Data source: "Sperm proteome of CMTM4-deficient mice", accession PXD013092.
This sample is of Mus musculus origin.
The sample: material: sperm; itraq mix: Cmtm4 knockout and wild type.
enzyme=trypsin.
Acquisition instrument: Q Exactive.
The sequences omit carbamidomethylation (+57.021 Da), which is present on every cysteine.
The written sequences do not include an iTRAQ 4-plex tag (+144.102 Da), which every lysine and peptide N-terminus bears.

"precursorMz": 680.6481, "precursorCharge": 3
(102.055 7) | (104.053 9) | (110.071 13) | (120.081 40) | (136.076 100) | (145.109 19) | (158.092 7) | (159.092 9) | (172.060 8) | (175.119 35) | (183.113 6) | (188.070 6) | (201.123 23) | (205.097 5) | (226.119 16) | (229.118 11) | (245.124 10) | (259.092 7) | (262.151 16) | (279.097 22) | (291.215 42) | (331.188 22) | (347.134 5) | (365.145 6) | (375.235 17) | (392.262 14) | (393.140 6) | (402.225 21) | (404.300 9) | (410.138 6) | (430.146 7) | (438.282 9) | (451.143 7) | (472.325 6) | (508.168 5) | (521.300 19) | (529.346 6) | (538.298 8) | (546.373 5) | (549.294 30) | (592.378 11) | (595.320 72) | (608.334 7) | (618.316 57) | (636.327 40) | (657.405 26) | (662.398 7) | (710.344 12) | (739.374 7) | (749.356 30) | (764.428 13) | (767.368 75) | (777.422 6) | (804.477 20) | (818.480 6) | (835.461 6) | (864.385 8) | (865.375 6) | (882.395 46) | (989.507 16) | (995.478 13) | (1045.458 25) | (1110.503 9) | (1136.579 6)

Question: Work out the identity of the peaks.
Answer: 175.12 is y1 +R, 262.15 is y2 +S, 375.24 is y3 +I, 538.30 is y4 +Y, 595.32 is y5 +G, 710.34 is y6 +N[Deamidated], 882.40 is y8 +DG, 995.48 is y9 +L, 1110.50 is y10 +D, 331.19 is b1 +W, 402.23 is b2 +A, 549.29 is b3 +F, 636.33 is b4 +S, 767.37 is b5 +M, 1045.46 is b7 +YD, 158.09 is y1-NH3, 245.12 is y2-NH3, 864.39 is y8-H2O, 865.38 is y8-NH3, 618.32 is b4-H2O, 749.36 is b5-H2O, 521.30 is a3, 608.33 is a4, 739.37 is a5, 183.11 is int. IS-H2O, 201.12 is int. IS, 229.12 is int. DL, 279.10 is int. YD, 393.14 is int. GN[Deamidated]GY, 410.14 is int. MYD, 104.05 is M immonium, 120.08 is F immonium, 136.08 is Y immonium, 159.09 is W immonium, 145.11 is cleaved tag

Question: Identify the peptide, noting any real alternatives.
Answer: WAFSMYDLDGN[Deamidated]GYISR (high, 99%)

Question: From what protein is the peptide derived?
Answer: Neuron-specific calcium-binding protein hippocalcin (Hpca, P84075), residues 103 to 118 (other genes whose proteins hold it: 1).

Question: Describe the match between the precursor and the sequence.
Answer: Computed m/z 680.6478, giving +0.4 ppm error.